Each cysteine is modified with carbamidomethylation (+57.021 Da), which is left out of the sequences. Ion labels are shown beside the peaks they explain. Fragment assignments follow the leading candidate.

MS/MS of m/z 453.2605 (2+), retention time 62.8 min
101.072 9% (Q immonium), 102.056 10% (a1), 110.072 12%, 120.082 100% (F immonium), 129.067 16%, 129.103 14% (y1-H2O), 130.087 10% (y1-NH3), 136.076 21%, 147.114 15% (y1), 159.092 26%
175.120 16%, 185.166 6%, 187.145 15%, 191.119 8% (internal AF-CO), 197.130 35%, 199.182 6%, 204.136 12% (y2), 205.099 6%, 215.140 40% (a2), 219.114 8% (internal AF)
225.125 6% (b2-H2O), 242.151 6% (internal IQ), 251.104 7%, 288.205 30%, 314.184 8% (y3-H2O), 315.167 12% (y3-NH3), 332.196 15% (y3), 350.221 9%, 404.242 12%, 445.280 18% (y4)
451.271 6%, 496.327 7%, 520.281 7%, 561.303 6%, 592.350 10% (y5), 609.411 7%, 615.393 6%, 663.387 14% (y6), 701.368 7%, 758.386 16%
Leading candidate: EIAFIQGK
How sure: very high
Modified residues: none; Elemental formula: C42H68N10O12; Mass error: +5.1 ppm; Matched intensity: 53%; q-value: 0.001; Neutral mass: 904.506 Da; Residues the ladder does not order: E1-I2

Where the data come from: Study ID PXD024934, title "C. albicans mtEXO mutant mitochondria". Sample: Candida albicans. The digest was prepared with trypsin. Peptides were fragmented with HCD and the spectra were recorded on LTQ Orbitrap Elite.